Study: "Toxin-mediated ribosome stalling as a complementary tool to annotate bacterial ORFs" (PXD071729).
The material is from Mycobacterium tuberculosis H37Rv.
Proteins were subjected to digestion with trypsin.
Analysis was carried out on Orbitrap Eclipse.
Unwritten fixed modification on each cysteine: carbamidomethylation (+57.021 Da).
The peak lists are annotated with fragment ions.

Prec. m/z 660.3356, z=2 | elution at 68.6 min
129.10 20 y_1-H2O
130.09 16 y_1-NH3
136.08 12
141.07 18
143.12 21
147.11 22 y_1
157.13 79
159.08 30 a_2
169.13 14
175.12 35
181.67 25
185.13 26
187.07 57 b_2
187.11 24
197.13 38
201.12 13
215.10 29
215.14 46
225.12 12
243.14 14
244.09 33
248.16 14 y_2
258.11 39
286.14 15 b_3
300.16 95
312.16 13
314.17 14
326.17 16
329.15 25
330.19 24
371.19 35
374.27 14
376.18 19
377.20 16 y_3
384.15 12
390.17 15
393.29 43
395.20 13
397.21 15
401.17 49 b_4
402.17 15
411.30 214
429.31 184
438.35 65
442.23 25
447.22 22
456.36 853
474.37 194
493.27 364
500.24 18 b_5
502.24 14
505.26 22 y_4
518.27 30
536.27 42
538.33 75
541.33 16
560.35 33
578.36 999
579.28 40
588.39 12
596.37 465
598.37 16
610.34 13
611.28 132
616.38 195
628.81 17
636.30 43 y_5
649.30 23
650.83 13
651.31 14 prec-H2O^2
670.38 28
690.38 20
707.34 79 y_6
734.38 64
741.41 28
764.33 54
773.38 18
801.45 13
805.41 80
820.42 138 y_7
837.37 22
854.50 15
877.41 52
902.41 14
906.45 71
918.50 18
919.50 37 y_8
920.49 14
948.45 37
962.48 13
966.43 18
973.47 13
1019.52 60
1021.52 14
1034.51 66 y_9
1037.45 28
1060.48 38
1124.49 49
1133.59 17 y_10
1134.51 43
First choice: ADVDVLAMQETK - very likely
Chemical formula: C55H94N14O21S; Calculated monoisotopic mass: 1318.6439 Da; Precursor error: +9.7 ppm; Explained intensity: 10%; Bonds covered: 10 of 11; From protein: Probable exodeoxyribonuclease III protein XthA (Exonuclease III) (EXO III) (AP endonuclease VI) (xthA, P96273); Protein positions: 48-59; Protein's organism: Mycobacterium tuberculosis; Neutral mass: 1318.657 Da; Order taken from the database: A1-D2